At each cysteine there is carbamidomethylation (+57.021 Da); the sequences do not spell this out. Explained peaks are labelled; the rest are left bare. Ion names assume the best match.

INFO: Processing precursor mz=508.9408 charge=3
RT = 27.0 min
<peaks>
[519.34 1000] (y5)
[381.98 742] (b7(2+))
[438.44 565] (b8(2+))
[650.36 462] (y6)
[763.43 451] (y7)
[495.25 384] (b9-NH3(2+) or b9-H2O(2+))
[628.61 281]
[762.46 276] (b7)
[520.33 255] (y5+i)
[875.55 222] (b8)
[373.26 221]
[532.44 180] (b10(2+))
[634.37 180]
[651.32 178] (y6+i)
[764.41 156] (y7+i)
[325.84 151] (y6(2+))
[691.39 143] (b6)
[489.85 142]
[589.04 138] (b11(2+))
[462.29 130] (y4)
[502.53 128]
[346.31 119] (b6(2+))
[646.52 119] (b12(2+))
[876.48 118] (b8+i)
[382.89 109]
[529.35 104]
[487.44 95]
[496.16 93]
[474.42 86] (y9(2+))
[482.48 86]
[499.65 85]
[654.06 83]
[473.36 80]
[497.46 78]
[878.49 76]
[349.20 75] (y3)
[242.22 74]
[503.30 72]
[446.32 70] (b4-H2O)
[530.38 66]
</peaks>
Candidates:
1. KYTANLALMGIDSK [99%]
Calculated monoisotopic mass: 1523.8018 Da; Precursor error: -0.8 ppm; Cleavages seen: 8 of 13; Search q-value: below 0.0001; Order taken from the database: K1-N5, S13-K14

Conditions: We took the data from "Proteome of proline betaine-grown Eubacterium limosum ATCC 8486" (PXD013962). Sample organism: Eubacterium limosum. The sample: strain: ATCC 8486; material: cells; medium: defined medium with 50 mM proline betaine; treatment: growth substrate proline betaine. Cleaved with trypsin. The instrument was Orbitrap Fusion. Expect fragment mass errors of up to 0.5 m/z.